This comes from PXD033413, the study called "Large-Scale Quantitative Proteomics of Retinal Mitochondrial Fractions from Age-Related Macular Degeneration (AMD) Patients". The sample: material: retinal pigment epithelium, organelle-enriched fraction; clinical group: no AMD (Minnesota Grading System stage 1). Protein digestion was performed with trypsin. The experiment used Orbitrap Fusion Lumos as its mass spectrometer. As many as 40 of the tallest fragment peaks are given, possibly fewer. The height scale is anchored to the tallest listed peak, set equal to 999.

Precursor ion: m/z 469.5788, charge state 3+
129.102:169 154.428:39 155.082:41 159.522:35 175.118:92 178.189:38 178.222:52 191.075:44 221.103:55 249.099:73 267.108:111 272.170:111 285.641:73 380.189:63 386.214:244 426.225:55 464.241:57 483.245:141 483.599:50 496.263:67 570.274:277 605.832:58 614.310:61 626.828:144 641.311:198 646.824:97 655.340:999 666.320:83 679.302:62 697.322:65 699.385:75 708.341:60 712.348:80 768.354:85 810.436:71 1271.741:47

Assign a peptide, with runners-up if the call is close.
1. PGGQRPDNAKPNR | 99%

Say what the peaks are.
* 175.12 = y(1) +R
* 386.21 = y(3) +PN
* 699.39 = y(6) +NAK
* 626.83 = y(11)(2+)
* 655.34 = y(12)(2+) +G
* 155.08 = b(2) +PG
* 496.26 = b(5) +GQR
* 708.34 = b(7) +PD
* 646.82 = y(12)-NH3(2+)

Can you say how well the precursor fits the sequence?
Computed m/z 469.5798, giving -2.0 ppm error.

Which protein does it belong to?
Solute carrier family 38 member 10 (SLC38A10, Q9HBR0), residues 1027 to 1039.

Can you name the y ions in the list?
y1, y3, y6, y11 and y12.